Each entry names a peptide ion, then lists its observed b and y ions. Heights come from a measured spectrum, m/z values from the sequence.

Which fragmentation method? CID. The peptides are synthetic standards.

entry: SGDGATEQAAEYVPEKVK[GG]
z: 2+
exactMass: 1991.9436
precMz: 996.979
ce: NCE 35
peaks:
  360.224: 0.040  # y2
  488.319: 0.060  # y3
  489.194: 0.010  # b6
  618.237: 0.010  # b7
  714.414: 1.000  # y5
  746.295: 0.020  # b8
  803.410: 0.010  # y13^2
  813.483: 0.160  # y6
  817.332: 0.030  # b9
  867.439: 0.050  # y15^2
  888.369: 0.030  # b10
  924.952: 0.020  # y16^2
  976.546: 0.100  # y7
  1017.412: 0.030  # b11
  1105.589: 0.090  # y8
  1176.626: 0.090  # y9
  1180.475: 0.090  # b12
  1247.663: 0.070  # y10
  1279.544: 0.320  # b13
  1375.722: 0.040  # y11
  1376.596: 0.020  # b14
  1504.764: 0.020  # y12
  1505.639: 0.030  # b15
  1605.812: 0.020  # y13
  1633.734: 0.010  # b16
  1732.802: 0.070  # b17
  1733.870: 0.030  # y15

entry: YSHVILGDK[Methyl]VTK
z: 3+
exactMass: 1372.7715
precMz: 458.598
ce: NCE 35
peaks:
  147.113: 0.045  # y1
  244.119: 0.030  # b4^2
  245.173: 0.061  # y4^2
  248.160: 0.015  # y2
  251.103: 0.167  # b2
  300.661: 0.030  # b5^2
  331.198: 0.091  # y6^2
  347.229: 0.030  # y3
  357.203: 0.061  # b6^2
  387.740: 0.106  # y7^2
  388.162: 0.121  # b3
  443.227: 0.106  # b8^2
  444.282: 0.258  # y8^2
  487.230: 0.076  # b4
  489.340: 0.061  # y4
  493.816: 0.333  # y9^2
  514.282: 0.045  # b9^2
  562.345: 1.000  # y10^2
  563.816: 0.121  # b10^2
  600.314: 0.106  # b5
  604.366: 0.030  # y5
  605.861: 0.545  # y11^2
  614.340: 0.136  # b11^2
  661.388: 0.151  # y6
  713.398: 0.030  # b6
  770.420: 0.045  # b7
  774.472: 0.076  # y7
  885.446: 0.030  # b8
  887.556: 0.076  # y8

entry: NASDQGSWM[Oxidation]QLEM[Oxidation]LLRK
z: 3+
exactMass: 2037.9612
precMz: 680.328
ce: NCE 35
peaks:
  388.146: 0.020  # b4
  516.205: 0.020  # b5
  660.258: 0.020  # b7
  690.362: 0.020  # y10^2
  733.878: 0.040  # y11^2
  762.389: 0.230  # y12^2
  826.418: 0.140  # y13^2
  883.932: 0.350  # y14^2
  918.544: 0.080  # y7
  927.448: 1.000  # y15^2
  962.966: 0.030  # y16^2

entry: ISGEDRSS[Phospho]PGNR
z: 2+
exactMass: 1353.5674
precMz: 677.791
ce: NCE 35
peaks:
  289.162: 0.030  # y2
  346.183: 0.120  # y3
  349.137: 0.010  # y6^2
  387.187: 0.060  # b4
  427.187: 0.280  # y7^2
  443.236: 1.000  # y4
  484.701: 0.260  # y8^2
  502.214: 0.180  # b5
  505.203: 0.010  # b9^2
  549.222: 0.010  # y9^2
  577.733: 0.540  # y10^2
  590.735: 0.020  # b11^2
  610.234: 0.010  # y5
  621.249: 0.510  # y11^2
  658.315: 0.190  # b6
  697.266: 0.050  # y6
  745.348: 0.030  # b7
  853.368: 0.230  # y7
  912.346: 0.160  # b8
  968.395: 0.060  # y8
  1009.399: 0.040  # b9
  1066.420: 0.010  # b10
  1180.463: 0.070  # b11

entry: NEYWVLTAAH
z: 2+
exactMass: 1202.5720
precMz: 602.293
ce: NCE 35
peaks:
  227.114: 0.080  # y2
  244.093: 0.260  # b2
  298.151: 0.130  # y3
  399.199: 0.360  # y4
  407.156: 0.640  # b3
  480.751: 0.070  # y8^2
  512.283: 0.480  # y5
  545.272: 0.130  # y9^2
  593.235: 0.890  # b4
  611.351: 0.440  # y6
  692.304: 0.300  # b5
  797.430: 1.000  # y7
  805.388: 0.240  # b6
  906.436: 0.120  # b7
  960.494: 0.870  # y8
  977.473: 0.040  # b8
  1048.510: 0.030  # b9

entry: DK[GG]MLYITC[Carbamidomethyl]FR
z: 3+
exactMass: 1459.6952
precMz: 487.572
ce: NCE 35
peaks:
  175.119: 0.040  # y1
  241.613: 0.030  # y3^2
  245.110: 0.030  # b3^2
  292.136: 0.380  # y4^2
  301.652: 0.020  # b4^2
  322.187: 0.170  # y2
  348.679: 0.270  # y5^2
  358.172: 0.080  # b2
  383.184: 0.160  # b5^2
  430.210: 0.130  # y6^2
  439.726: 0.780  # b6^2
  482.218: 0.290  # y3
  489.213: 0.010  # b3
  552.272: 0.040  # y8^2
  570.265: 0.070  # b8^2
  583.266: 1.000  # y4
  602.297: 0.140  # b4
  643.799: 0.020  # b9^2
  673.341: 0.070  # y9^2
  696.350: 0.190  # y5
  765.360: 0.470  # b5
  859.413: 0.030  # y6
  878.444: 0.130  # b6
  979.492: 0.010  # b7

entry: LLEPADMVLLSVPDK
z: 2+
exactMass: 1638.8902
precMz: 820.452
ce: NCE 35
peaks:
  356.218: 0.120  # b3
  359.193: 0.270  # y3
  458.261: 0.190  # y4
  524.308: 0.020  # b5
  545.293: 0.210  # y5
  639.335: 0.050  # b6
  642.847: 0.290  # y12^2
  658.377: 0.100  # y6
  707.368: 0.220  # y13^2
  763.910: 0.020  # y14^2
  770.375: 0.040  # b7
  771.461: 0.140  # y7
  869.444: 0.060  # b8
  870.529: 0.080  # y8
  982.528: 0.090  # b9
  1001.570: 0.080  # y9
  1095.612: 0.150  # b10
  1116.597: 0.050  # y10
  1182.644: 0.160  # b11
  1187.634: 0.020  # y11
  1281.712: 0.080  # b12
  1284.687: 1.000  # y12
  1413.729: 0.140  # y13

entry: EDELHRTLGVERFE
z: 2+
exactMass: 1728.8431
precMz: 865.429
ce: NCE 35
peaks:
  374.119: 0.010  # b3
  425.227: 0.020  # y7^2
  451.230: 0.160  # y3
  487.203: 0.020  # b4
  497.751: 0.010  # b8^2
  553.801: 0.020  # y9^2
  575.796: 0.010  # b10^2
  580.273: 0.030  # y4
  622.331: 0.050  # y10^2
  624.262: 0.020  # b5
  640.318: 0.020  # b11^2
  679.341: 0.380  # y5
  718.368: 0.260  # b12^2
  736.362: 0.110  # y6
  743.394: 1.000  # y12^2
  780.363: 0.050  # b6
  791.902: 0.160  # b13^2
  800.908: 0.300  # y13^2
  849.446: 0.080  # y7
  881.411: 0.010  # b7
  950.494: 0.170  # y8
  994.495: 0.030  # b8
  1051.517: 0.020  # b9
  1106.595: 0.020  # y9
  1150.585: 0.040  # b10
  1279.628: 0.100  # b11

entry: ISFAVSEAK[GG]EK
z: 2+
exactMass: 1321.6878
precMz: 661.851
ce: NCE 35
peaks:
  276.155: 0.030  # y2
  348.192: 0.040  # b3
  419.229: 0.120  # b4
  452.740: 0.040  # y7^2
  488.259: 0.070  # y8^2
  518.293: 0.310  # y3
  561.793: 0.360  # y9^2
  588.798: 0.010  # b10^2
  589.330: 0.230  # y4
  605.329: 0.340  # b6
  718.373: 0.190  # y5
  734.372: 0.020  # b7
  805.409: 1.000  # b8
  904.473: 0.380  # y7
  975.511: 0.180  # y8
  1047.547: 0.060  # b9
  1122.579: 0.060  # y9
  1176.589: 0.060  # b10
  1209.611: 0.010  # y10

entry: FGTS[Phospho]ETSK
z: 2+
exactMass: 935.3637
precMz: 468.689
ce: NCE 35
peaks:
  147.113: 0.140  # y1
  205.097: 0.200  # b2
  232.621: 0.030  # y4^2
  234.145: 0.080  # y2
  306.145: 0.130  # b3
  316.120: 0.060  # y5^2
  335.193: 0.160  # y3
  366.644: 0.090  # y6^2
  473.143: 0.030  # b4
  602.186: 0.060  # b5
  631.233: 0.150  # y5
  703.233: 0.110  # b6
  732.281: 0.090  # y6
  789.303: 1.000  # y7
  790.266: 0.510  # b7

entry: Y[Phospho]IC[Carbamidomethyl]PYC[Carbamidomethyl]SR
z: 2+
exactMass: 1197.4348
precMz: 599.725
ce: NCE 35
peaks:
  262.151: 0.040  # y2
  341.652: 0.010  # y5^2
  357.121: 0.130  # b2
  421.668: 0.330  # y6^2
  422.182: 0.090  # y3
  478.210: 0.010  # y7^2
  517.152: 0.550  # b3
  585.245: 0.050  # y4
  682.298: 1.000  # y5
  777.268: 0.040  # b5
  842.328: 0.380  # y6
  937.298: 0.050  # b6
  1024.330: 0.010  # b7

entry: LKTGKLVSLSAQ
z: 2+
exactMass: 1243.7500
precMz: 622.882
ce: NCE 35
peaks:
  218.114: 0.115  # y2
  242.186: 0.231  # b2
  305.146: 0.154  # y3
  343.234: 0.058  # b3
  370.755: 0.154  # b7^2
  400.255: 0.058  # b4
  414.271: 0.058  # b8^2
  418.230: 0.173  # y4
  423.258: 0.019  # y8^2
  470.813: 0.077  # b9^2
  502.293: 0.077  # y10^2
  505.262: 0.461  # y5
  514.329: 0.154  # b10^2
  528.350: 0.404  # b5
  549.848: 0.423  # b11^2
  566.340: 0.404  # y11^2
  604.330: 1.000  # y6
  641.434: 0.115  # b6
  717.414: 0.135  # y7
  740.503: 0.923  # b7
  827.535: 0.231  # b8
  845.509: 0.173  # y8
  902.531: 0.192  # y9
  940.619: 0.423  # b9
  1003.578: 0.904  # y10
  1027.651: 0.269  # b10
  1098.688: 0.692  # b11

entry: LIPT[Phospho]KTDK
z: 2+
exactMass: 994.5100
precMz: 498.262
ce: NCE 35
peaks:
  227.175: 0.240  # b2
  336.652: 0.370  # y5^2
  363.187: 0.010  # y3
  385.178: 1.000  # y6^2
  441.720: 0.030  # y7^2
  672.296: 0.100  # y5
  769.349: 0.860  # y6
  849.412: 0.020  # b7